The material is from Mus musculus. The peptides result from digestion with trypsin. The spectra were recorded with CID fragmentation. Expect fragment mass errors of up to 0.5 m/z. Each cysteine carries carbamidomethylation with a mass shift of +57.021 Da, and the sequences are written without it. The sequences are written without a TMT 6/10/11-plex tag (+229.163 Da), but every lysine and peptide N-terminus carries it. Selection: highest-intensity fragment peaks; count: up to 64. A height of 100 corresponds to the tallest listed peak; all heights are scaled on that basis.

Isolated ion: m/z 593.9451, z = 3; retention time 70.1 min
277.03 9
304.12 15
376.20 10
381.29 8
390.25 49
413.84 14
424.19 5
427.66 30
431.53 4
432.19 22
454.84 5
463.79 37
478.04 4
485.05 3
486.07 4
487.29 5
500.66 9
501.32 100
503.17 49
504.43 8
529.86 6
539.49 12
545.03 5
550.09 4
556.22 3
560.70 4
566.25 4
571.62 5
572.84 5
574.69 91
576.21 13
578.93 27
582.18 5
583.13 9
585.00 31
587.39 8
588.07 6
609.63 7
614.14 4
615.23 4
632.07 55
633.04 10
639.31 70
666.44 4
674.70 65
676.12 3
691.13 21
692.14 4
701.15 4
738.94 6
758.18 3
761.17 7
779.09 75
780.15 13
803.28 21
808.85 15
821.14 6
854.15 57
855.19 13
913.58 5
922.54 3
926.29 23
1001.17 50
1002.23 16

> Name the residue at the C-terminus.
Arginine, symbol R.

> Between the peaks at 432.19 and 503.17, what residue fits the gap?
The two peaks differ by 70.98; this matches alanine (A), residue mass 71.04.

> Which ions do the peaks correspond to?
y2: 304.12
y3: 432.19
y4: 503.17
y5: 632.07
y6: 779.09
y6^2+: 390.25
y7: 926.29
y7^2+: 463.79
y8^2+: 545.03
b3: 576.21
b4: 691.13
b5: 854.15
b5^2+: 427.66
b6: 1001.17
b6^2+: 501.32
b7^2+: 574.69
b8^2+: 639.31
b9^2+: 674.70
b11^2+: 803.28
y4-H2O: 485.05
y4-NH3: 486.07
y5-H2O: 614.14
y5 iso1: 633.04
b4 iso1: 692.14
y6 iso1: 780.15
b5 iso1: 855.19
b6 iso1: 1002.23

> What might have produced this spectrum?
SVCDYFFEAQER
Chance of being right: 99%

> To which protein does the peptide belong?
AP-3 complex subunit mu-2 (Ap3m2, Q8R2R9), residues 27 to 38.

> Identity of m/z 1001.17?
m/z 1001.17 is identified as b6, representing the first 6 residues (SVCDYF), charge 1+.

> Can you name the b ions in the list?
b3, b4, b5, b6, b7, b8, b9 and b11.

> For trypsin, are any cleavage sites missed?
Zero.